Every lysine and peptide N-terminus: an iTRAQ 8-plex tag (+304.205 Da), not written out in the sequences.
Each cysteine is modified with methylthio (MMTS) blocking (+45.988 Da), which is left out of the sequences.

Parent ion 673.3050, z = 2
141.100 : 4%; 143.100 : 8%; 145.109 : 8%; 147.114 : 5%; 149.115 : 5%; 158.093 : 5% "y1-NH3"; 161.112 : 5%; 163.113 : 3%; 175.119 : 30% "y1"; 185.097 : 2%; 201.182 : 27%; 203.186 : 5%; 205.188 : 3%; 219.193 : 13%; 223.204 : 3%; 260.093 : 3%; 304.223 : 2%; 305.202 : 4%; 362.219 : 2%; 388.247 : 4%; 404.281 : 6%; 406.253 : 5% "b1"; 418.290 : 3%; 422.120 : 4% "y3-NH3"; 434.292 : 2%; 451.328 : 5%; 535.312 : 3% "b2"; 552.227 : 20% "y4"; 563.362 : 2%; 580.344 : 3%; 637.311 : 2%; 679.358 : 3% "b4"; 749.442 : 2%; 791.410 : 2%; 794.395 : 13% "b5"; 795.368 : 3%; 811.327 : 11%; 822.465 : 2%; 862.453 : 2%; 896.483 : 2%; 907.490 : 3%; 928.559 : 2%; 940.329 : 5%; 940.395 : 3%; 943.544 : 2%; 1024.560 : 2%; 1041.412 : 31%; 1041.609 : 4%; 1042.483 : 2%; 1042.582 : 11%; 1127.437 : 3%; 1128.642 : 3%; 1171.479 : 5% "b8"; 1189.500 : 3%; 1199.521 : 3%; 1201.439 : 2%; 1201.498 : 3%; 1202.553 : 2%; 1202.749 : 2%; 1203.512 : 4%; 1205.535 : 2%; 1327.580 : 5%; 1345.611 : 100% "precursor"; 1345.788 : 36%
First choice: TEGSDLCDR (0.95)
Theoretical neutral mass: 1344.5957 Da | Backbone bonds with an ion: 5 of 8 | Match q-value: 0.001 | Protein: Dolichyl-diphosphooligosaccharide--protein glycosyltransferase subunit 1 (RPN1, P04843) | Protein positions: 539-547 | Order taken from the database: G3-S4, L6-D8

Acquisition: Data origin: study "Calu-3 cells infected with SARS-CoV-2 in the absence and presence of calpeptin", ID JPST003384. The sample was prepared from Homo sapiens. Sample conditions: strain: Calu-3; material: cells. The digesting enzyme was trypsin. These spectra were measured on TripleTOF 5600.